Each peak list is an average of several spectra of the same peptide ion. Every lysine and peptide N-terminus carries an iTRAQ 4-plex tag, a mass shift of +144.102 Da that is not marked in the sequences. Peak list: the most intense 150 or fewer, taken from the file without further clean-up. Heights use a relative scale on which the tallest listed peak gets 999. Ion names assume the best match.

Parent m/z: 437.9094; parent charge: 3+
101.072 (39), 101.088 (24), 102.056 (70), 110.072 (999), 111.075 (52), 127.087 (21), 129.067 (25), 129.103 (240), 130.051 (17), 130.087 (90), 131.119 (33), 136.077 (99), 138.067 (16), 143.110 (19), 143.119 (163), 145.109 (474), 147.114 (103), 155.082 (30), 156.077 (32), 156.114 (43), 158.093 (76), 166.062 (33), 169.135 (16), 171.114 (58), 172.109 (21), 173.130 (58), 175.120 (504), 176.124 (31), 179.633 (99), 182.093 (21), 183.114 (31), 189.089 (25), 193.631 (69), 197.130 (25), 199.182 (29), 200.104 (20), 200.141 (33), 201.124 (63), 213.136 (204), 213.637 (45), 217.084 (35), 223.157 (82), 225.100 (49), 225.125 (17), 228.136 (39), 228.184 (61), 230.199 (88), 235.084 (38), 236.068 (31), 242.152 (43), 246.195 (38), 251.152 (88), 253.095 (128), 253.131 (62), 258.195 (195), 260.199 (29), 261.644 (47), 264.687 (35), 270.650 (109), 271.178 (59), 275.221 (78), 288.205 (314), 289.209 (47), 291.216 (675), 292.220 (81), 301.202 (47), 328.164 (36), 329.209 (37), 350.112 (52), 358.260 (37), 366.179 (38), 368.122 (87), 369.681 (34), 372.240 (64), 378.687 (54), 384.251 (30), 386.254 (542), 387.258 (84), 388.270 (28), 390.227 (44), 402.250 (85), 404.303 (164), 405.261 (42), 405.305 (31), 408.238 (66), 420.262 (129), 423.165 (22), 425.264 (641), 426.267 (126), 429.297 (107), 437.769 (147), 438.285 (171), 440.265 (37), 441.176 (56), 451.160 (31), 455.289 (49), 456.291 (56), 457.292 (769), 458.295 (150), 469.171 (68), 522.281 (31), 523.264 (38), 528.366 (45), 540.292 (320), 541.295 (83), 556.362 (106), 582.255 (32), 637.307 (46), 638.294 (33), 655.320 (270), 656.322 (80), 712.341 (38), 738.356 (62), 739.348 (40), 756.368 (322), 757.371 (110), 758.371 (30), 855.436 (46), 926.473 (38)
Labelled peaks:
m/z 101.072: immonium Q
m/z 110.072: immonium H
m/z 111.075: immonium H isotope
m/z 143.119: AV-CO internal
m/z 145.109: cleaved tag
m/z 158.093: y1-NH3
m/z 171.114: AV internal
m/z 172.109: QA-CO internal
m/z 173.130: VT-CO internal
m/z 175.120: y1
m/z 176.124: y1 isotope
m/z 183.114: VT-H2O internal
m/z 189.089: TD-CO internal
m/z 200.104: QA internal
m/z 201.124: VT internal
m/z 213.136: y3++
m/z 213.637: y3++ isotope
m/z 217.084: TD internal
m/z 223.157: HI-CO internal
m/z 225.100: DH-CO internal
m/z 230.199: a1
m/z 251.152: HI internal
m/z 253.095: DH internal
m/z 258.195: b1
m/z 261.644: y4-H2O++
m/z 270.650: y4++
m/z 271.178: y2-NH3
m/z 288.205: y2
m/z 289.209: y2 isotope
m/z 328.164: y5++
m/z 358.260: a2
m/z 366.179: DHI internal
m/z 368.122: DDH internal
m/z 369.681: y6-H2O++
m/z 378.687: y6++
m/z 386.254: b2
m/z 387.258: b2 isotope
m/z 408.238: y3-NH3
m/z 425.264: y3
m/z 426.267: y3 isotope
m/z 429.297: a3
m/z 440.265: b3-NH3
m/z 457.292: b3
m/z 458.295: b3 isotope
m/z 469.171: TDDH internal
m/z 522.281: y4-H2O
m/z 523.264: y4-NH3
m/z 528.366: a4
m/z 540.292: y4
m/z 541.295: y4 isotope
m/z 556.362: b4
m/z 637.307: y5-H2O
m/z 638.294: y5-NH3
m/z 655.320: y5
m/z 656.322: y5 isotope
m/z 738.356: y6-H2O
m/z 739.348: y6-NH3
m/z 756.368: y6
m/z 757.371: y6 isotope
m/z 758.371: y6 2nd isotope
m/z 855.436: y7
m/z 926.473: y8
Putative peptide: LQAVTDDHIR
Assignment confidence: very strong, 99%
Formula: C53[13C]3H94N17[15N]O18
Stretches of unproven order: none

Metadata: The sample was taken from Plasmodium falciparum. Fragmentation technique: HCD.